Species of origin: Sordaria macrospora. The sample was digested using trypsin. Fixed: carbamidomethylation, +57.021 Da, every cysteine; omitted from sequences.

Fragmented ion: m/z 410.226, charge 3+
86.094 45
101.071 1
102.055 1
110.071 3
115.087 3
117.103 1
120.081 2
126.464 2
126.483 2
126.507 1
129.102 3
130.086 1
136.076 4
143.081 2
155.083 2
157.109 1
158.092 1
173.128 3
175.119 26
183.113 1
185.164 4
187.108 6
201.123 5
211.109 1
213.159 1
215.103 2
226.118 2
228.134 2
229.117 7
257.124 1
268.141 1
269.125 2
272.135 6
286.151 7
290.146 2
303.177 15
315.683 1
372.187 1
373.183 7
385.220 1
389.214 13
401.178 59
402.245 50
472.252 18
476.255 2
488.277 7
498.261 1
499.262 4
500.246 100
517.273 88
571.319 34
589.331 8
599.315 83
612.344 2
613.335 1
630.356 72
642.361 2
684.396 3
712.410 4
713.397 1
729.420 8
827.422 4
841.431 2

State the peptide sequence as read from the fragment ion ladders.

From precursor m/z 410.226 and charge 3+, the neutral mass comes to 1227.656 Da.

The y series goes from the C-terminus, and its starting value is water plus a proton (19.018):
y1 175.119: +156.101 = R
y2 303.177: +128.058 = Q
y3 402.245: +99.068 = V
y4 517.273: +115.028 = D
y5 630.356: +113.083 = L/I
y6 729.420: +99.064 = V
Whole peptide (MH+) minus the last y ion: 499.24 = a gap that this step does not resolve

The b-ion series, read from the N-terminus, with a start of 1.007 (one proton):
b2 272.135: +271.128 = possibly D + R
b3 401.178: +129.043 = E
b4 500.246: +99.068 = V
b5 599.315: +99.069 = V
b7 827.422: +228.107 = possibly D + L/I, or E + V, or M + P
Going from the last b ion to the whole peptide (MH+ minus water): 383.23 = a gap that this step does not resolve

So far the sequence reads (271.128 Da)EVVLDVQR, with masses in place of the unread parts. L stands for leucine or isoleucine, which have the same mass.

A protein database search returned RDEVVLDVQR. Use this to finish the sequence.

- RD: calculated 271.128, observed 271.128
The peptide's calculated mass is 1227.657 Da.

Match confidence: 99%
Peak annotations:
101.071  Imm-Q
102.055  Imm-E
157.109  y1-H2O+
158.092  y1-NH3+
175.119  y1+
185.164  int(VL-CO)
187.108  int(DV-CO)
201.123  int(EV-CO)
211.109  int(EV-H2O)
213.159  int(VL)
215.103  int(DV)
228.134  int(VQ)
229.117  int(EV)
272.135  b2+
286.151  y2-NH3+
303.177  y2+
315.683  y5++
373.183  a3+
385.220  y3-NH3+
401.178  b3+
402.245  y3+
472.252  a4+
499.262  y4-H2O+
500.246  b4+
517.273  y4+
571.319  a5+
599.315  b5+
612.344  y5-H2O+
613.335  y5-NH3+
630.356  y5+
729.420  y6+
827.422  b7+